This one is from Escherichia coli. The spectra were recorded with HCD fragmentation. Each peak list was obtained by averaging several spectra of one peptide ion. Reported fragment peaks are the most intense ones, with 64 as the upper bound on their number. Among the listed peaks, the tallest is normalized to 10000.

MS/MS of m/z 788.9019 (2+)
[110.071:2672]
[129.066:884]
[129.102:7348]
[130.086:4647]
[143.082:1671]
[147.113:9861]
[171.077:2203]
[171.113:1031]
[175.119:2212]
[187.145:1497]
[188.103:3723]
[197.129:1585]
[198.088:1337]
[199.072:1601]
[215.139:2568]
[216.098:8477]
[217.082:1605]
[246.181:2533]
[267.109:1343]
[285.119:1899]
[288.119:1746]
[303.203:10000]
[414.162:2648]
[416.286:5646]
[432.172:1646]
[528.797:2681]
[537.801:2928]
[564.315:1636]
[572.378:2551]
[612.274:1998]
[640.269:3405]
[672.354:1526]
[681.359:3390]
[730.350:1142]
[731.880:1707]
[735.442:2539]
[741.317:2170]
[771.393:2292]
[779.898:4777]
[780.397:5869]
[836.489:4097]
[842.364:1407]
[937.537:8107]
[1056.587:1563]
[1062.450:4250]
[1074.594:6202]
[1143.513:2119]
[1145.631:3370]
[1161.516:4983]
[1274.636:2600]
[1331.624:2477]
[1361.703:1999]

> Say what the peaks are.
  147.11 y1
  246.18 y2
  303.20 y3
  416.29 y4
  572.38 y6
  735.44 y7
  836.49 y8
  937.54 y9
  1074.59 y10
  537.80 y10++
  1145.63 y11
  1361.70 y13
  681.36 y13++
  731.88 y14++
  216.10 b2
  432.17 b4
  640.27 b6
  741.32 b7
  842.36 b8
  1062.45 b10
  1161.52 b11
  1331.62 b13
  129.10 y1-H2O
  130.09 y1-NH3
  1056.59 y10-H2O
  528.80 y10-H2O++
  564.32 y11-H2O++
  672.35 y13-H2O++
  198.09 b2-H2O
  199.07 b2-NH3
  285.12 b3-H2O
  414.16 b4-H2O
  1143.51 b11-H2O
  188.10 a2
  612.27 a6
  779.90 p-H2O++
  171.11 int. IG
  217.08 int. SE
  288.12 int. SEA
  110.07 immonium H
  780.40 p-H2O++ 13C

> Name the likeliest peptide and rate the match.
NTSEAHTTYGVIGVK
Probability correct: 99%
Other candidates: none

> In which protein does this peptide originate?
Small ribosomal subunit protein uS3 (rpsC, P0A7V3), residues 185 to 199.

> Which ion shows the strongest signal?
That's y3 at m/z 303.203, in other words the last 3 residues (GVK), charge 1+.

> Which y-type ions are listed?
y1, y2, y3, y4, y6, y7, y8, y9, y10, y11, y13 and y14.

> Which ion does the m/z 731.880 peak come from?
m/z 731.880, ion y14++, the last 14 residues (TSEAHTTYGVIGVK), charge 2+.